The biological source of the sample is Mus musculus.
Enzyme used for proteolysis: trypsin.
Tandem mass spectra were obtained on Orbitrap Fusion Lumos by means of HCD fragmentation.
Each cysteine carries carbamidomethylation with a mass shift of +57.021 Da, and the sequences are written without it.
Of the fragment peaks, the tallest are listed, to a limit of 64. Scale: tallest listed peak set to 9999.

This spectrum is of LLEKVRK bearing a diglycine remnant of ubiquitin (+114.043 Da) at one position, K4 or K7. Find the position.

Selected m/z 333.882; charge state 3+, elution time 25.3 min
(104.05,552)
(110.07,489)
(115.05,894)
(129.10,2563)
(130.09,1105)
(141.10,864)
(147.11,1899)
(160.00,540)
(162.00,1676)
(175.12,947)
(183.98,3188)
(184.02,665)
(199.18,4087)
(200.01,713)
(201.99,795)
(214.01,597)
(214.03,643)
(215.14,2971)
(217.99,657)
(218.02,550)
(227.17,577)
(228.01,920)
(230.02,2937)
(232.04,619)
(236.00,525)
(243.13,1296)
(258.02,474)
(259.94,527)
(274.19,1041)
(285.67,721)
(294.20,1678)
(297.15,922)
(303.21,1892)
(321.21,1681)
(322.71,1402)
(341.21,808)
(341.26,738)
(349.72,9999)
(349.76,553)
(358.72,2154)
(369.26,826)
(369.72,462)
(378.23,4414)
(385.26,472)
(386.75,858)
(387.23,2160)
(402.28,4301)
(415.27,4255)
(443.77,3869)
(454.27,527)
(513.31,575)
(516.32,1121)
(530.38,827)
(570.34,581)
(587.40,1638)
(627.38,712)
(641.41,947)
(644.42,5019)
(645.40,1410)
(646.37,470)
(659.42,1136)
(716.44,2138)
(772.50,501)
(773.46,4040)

Judged by y1+ at 147.11, y2+ at 303.21 and y3+ at 402.28, the fit is to K4 and not to K7. It sits on K4: LLEK[GG]VRK.

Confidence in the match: 99%
Peak identities: 129.10 [y1-H2O+] | 130.09 [y1-NH3+] | 147.11 [y1+] | 199.18 [a2+] | 227.17 [b2+] | 303.21 [y2+] | 322.71 [y4++] | 378.23 [y5-H2O++] | 385.26 [y3-NH3+] | 387.23 [y5++] | 402.28 [y3+] | 443.77 [y6++] | 644.42 [y4+] | 773.46 [y5+]